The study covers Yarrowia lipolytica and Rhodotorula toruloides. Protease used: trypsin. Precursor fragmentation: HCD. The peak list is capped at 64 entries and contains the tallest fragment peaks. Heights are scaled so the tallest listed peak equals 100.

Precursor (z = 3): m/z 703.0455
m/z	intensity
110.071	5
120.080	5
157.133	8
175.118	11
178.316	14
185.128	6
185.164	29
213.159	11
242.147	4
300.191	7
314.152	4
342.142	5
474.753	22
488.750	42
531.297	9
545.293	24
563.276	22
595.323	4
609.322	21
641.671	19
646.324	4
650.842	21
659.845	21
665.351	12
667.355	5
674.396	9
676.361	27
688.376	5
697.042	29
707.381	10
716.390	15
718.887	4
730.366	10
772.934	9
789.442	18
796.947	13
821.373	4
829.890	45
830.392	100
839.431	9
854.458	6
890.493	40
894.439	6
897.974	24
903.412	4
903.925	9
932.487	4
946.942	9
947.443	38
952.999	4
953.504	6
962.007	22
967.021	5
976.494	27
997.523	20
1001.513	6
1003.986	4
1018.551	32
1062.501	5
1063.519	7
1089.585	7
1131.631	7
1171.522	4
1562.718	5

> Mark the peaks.
m/z 110.071: H immonium
m/z 157.133: a(2)
m/z 175.118: y(1)
m/z 185.128: b(2)
m/z 488.750: b(9)²⁺
m/z 545.293: b(10)²⁺
m/z 563.276: y(5)
m/z 609.322: b(11)²⁺
m/z 641.671: y(17)³⁺
m/z 650.842: b(12)-H2O²⁺
m/z 659.845: b(12)²⁺
m/z 665.351: y(18)³⁺
m/z 676.361: y(6)
m/z 697.042: prec-H2O³⁺
m/z 707.381: b(13)-H2O²⁺
m/z 716.390: b(13)²⁺
m/z 718.887: y(13)²⁺
m/z 772.934: b(14)²⁺
m/z 789.442: y(7)
m/z 796.947: y(14)²⁺
m/z 839.431: b(8)
m/z 854.458: y(15)²⁺
m/z 890.493: y(8)
m/z 897.974: y(16)²⁺
m/z 952.999: y(17)-H2O²⁺
m/z 953.504: y(17)-H2O²⁺ 13C
m/z 962.007: y(17)²⁺
m/z 976.494: b(9)
m/z 997.523: y(18)²⁺
m/z 1018.551: y(9)
m/z 1089.585: b(10)
m/z 1131.631: y(10)

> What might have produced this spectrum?
LAQSDRPAHIQTLISSVDR
Estimated probability: 0.99